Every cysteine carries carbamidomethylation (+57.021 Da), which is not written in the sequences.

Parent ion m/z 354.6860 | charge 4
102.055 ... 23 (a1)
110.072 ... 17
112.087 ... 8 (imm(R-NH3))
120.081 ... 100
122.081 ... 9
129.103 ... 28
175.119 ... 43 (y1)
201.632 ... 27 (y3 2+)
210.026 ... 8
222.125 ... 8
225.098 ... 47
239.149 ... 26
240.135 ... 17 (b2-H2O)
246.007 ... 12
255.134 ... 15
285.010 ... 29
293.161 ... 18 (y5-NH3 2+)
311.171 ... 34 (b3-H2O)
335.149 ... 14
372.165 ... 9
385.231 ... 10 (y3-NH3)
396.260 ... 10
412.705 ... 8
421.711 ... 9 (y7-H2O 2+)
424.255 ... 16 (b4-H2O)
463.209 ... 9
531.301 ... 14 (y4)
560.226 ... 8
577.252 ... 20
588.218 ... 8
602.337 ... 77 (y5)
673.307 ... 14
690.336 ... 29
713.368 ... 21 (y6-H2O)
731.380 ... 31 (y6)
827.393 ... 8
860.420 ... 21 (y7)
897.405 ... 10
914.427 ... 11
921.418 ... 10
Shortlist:
* EKALNEEAEARR 99%
Modifications: none; Monoisotopic mass: 1414.7165 Da; Precursor mass error: -1.1 ppm; Share of listed intensity explained: 44%; Cleavages seen: 6 of 11; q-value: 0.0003; Source protein: Large ribosomal subunit protein eL19A (RPL19A, P0CX82); Protein positions: 152-163; Protein's organism: Saccharomyces cerevisiae; Precursor neutral mass: 1414.715 Da

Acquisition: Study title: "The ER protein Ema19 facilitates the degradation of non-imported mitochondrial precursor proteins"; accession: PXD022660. Organisms in this study: Chlamydomonas reinhardtii and Saccharomyces cerevisiae. Recorded for this sample: material: cell lysate; medium: full medium with 2% glucose; extract: GFP-Trap co-immunoprecipitation, on-bead tryptic digest. Proteins were proteolysed with trypsin. Spectra from Q Exactive HF. Charge deconvolution was applied to those fragments whose charge was readable.